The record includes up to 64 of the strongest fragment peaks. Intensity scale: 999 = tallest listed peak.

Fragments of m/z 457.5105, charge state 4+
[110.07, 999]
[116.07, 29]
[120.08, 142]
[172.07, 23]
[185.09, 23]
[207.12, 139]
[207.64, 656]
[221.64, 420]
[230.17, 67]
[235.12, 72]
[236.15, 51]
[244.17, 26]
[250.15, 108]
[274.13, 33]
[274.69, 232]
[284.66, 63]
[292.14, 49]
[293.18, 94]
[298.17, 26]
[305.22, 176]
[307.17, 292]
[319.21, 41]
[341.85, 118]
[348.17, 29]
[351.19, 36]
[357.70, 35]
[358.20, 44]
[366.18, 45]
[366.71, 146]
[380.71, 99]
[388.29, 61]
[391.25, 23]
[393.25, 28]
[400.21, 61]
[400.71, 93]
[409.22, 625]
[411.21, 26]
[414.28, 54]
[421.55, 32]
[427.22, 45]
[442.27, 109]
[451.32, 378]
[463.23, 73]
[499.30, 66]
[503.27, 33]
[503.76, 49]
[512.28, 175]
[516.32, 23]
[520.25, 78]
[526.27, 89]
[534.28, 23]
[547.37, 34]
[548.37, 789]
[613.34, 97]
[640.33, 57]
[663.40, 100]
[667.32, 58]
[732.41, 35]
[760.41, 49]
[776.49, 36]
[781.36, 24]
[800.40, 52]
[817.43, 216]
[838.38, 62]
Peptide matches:
1) (+304.21)-HGNFGPHLDPK(+304.21) (confidence 99%)
Formula: C71[13C]14H129N19[15N]4O21
Theoretical neutral mass: 1826.0084 Da
Precursor error: +2.4 ppm
Intensity explained: 73%
Cleavages seen: 9 of 10
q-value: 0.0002
Protein: Sex comb on midleg-like protein 2 (SCML2, Q9UQR0)
Organism: Homo sapiens
Precursor neutral mass: 1826.013 Da
Marked peaks:
[110.07, 999] imm. H
[116.07, 29] ?
[120.08, 142] imm. F
[172.07, 23] int(GN)
[185.09, 23] ?
[207.12, 139] int(PH-CO)
[207.64, 656] ?
[221.64, 420] b1++
[230.17, 67] ?
[235.12, 72] int(PH)
[236.15, 51] ?
[244.17, 26] ?
[250.15, 108] b2++
[274.13, 33] ?
[274.69, 232] y2++
[284.66, 63] ?
[292.14, 49] int(GPH)
[293.18, 94] ?
[298.17, 26] b3-H2O++
[305.22, 176] whole tag
[307.17, 292] b3++
[319.21, 41] ?
[341.85, 118] ?
[348.17, 29] ?
[351.19, 36] b7+++
[357.70, 35] ?
[358.20, 44] ?
[366.18, 45] int(HLD)
[366.71, 146] ?
[380.71, 99] b4++
[388.29, 61] ?
[391.25, 23] ?
[393.25, 28] ?
[400.21, 61] b5-H2O++
[400.71, 93] b5-NH3++
[409.22, 625] b5++
[411.21, 26] ?
[414.28, 54] a1
[421.55, 32] ?
[427.22, 45] b9+++
[442.27, 109] b1
[451.32, 378] y1
[463.23, 73] int(PHLD)
[499.30, 66] b2
[503.27, 33] ?
[503.76, 49] ?
[512.28, 175] ?
[516.32, 23] ?
[520.25, 78] ?
[526.27, 89] b7++
[534.28, 23] ?
[547.37, 34] ?
[548.37, 789] y2
[613.34, 97] b3
[640.33, 57] b9++
[663.40, 100] y3
[667.32, 58] ?
[732.41, 35] a4
[760.41, 49] b4
[776.49, 36] y4
[781.36, 24] ?
[800.40, 52] b5-NH3
[817.43, 216] b5
[838.38, 62] ?

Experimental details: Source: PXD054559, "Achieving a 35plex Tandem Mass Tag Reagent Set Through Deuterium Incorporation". The analysed material came from Homo sapiens. The sample: material: cells. Proteins were cut into peptides with trypsin. The technique used to fragment the peptides was HCD.